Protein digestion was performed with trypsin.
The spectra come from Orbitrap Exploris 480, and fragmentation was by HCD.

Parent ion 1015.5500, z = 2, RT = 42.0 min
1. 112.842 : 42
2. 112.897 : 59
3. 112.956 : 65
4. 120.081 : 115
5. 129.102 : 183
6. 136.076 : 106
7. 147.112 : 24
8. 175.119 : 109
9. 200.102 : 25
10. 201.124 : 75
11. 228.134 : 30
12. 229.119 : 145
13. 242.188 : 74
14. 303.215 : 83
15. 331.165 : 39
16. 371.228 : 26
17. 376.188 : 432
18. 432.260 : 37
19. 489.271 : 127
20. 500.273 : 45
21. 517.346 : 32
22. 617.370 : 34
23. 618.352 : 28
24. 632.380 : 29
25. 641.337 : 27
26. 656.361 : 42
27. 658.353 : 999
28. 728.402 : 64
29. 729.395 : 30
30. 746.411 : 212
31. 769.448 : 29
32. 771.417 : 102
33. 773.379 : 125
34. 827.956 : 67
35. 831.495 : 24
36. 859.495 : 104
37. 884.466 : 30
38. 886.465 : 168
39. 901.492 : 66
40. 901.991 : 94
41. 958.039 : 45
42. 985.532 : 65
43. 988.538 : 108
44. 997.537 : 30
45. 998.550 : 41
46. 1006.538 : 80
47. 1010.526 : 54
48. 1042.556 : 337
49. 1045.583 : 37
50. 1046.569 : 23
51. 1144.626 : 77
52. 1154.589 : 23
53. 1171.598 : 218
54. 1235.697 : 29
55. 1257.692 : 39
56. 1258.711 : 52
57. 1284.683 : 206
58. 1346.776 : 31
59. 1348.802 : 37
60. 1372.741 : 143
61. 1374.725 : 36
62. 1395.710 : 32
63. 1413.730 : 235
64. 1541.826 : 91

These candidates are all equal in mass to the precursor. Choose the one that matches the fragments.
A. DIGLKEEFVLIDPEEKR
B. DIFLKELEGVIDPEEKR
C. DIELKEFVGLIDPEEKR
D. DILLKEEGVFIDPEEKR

Pick B, DIFLKELEGVIDPEEKR.

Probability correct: 99%
Peak annotations: 120.081 (imm F); 175.119 (y1); 201.124 (a2); 229.119 (b2); 242.188 (internal-LK); 303.215 (y2); 371.228 (internal-LKE); 376.188 (b3); 432.260 (y3); 489.271 (b4); 500.273 (internal-KELE); 617.370 (b5); 658.353 (y5); 728.402 (b6-H2O); 746.411 (b6); 771.417 (y13^2+); 773.379 (y6); 827.956 (y14^2+); 831.495 (a7); 859.495 (b7); 886.465 (y7); 901.492 (y15^2+); 901.991 (y15^2+ 13C); 958.039 (y16^2+); 985.532 (y8); 988.538 (b8); 1006.538 (p-H2O^2+); 1042.556 (y9); 1144.626 (b10); 1171.598 (y10); 1284.683 (y11); 1372.741 (b12); 1395.710 (y12-H2O); 1413.730 (y12); 1541.826 (y13)